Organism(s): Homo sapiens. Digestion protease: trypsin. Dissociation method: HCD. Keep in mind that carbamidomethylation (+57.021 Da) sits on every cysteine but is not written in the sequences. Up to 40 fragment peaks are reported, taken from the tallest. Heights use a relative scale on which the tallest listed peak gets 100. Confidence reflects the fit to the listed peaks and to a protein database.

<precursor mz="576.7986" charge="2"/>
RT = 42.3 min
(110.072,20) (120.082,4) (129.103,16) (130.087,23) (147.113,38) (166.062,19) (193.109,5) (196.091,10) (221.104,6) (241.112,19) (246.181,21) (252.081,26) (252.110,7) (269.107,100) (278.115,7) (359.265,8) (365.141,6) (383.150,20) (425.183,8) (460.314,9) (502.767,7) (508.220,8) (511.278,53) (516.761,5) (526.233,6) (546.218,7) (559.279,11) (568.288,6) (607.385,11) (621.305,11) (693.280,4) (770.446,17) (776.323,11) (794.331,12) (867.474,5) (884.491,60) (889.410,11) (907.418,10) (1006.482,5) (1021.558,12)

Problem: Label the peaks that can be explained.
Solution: 147.113 -> y1+ +K, 246.181 -> y2+ +V, 359.265 -> y3+ +L, 460.314 -> y4+ +T, 607.385 -> y5+ +F, 770.446 -> y6+ +Y, 884.491 -> y7+ +N, 1021.558 -> y8+ +H, 511.278 -> y8++, 269.107 -> b2+ +MH, 383.150 -> b3+ +N, 546.218 -> b4+ +Y, 693.280 -> b5+ +F, 794.331 -> b6+ +T, 907.418 -> b7+ +L, 1006.482 -> b8+ +V, 129.103 -> y1-H2O+, 130.087 -> y1-NH3+, 502.767 -> y8-NH3++, 365.141 -> b3-H2O+, 776.323 -> b6-H2O+, 889.410 -> b7-H2O+, 241.112 -> a2+, 568.288 -> prec-NH3++, 252.110 -> internal HN, 278.115 -> internal NY, 425.183 -> internal NYF, 526.233 -> internal NYFT, 110.072 -> H immonium, 120.082 -> F immonium

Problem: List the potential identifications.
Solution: MHNYFTLVK (secure)